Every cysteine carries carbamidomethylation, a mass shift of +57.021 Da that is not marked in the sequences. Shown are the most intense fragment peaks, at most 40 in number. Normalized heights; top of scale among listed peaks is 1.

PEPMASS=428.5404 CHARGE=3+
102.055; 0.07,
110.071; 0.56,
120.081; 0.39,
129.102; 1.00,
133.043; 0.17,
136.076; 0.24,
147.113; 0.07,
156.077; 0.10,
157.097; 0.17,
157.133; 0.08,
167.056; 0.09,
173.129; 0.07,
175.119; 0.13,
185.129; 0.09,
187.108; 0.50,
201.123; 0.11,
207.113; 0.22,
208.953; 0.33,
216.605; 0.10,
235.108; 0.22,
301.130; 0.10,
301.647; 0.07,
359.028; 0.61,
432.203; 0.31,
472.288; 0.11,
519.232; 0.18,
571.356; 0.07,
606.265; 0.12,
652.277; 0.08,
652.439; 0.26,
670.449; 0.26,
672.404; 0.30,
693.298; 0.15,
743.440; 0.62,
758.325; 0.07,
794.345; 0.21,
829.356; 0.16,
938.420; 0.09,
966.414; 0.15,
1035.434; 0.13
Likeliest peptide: GVSFVTSSSPCR (confidence 0.99)
Formula: C53H86N16O19S; Calculated mass: 1282.5976 Da; Mass error: +1.4 ppm; Matched intensity: 33%; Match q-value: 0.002; Observed mass: 1282.599 Da; Termini: one end was not made by the enzyme; Order not fixed by the main ion series: G1-V2, S3-V5, P10-C11
Marked peaks: 175.119 [y1] | 432.203 [y3] | 216.605 [y3++] | 519.232 [y4] | 606.265 [y5] | 693.298 [y6] | 794.345 [y7] | 157.097 [b2] | 129.102 [a2] | 120.081 [imm. F] | 133.043 [imm. C(cam)]

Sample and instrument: The origin of the sample is Xenopus laevis. Digested with trypsin. The instrument used was Q Exactive HF-X. Fragments with a clear isotope pattern were recalculated as singly charged ions.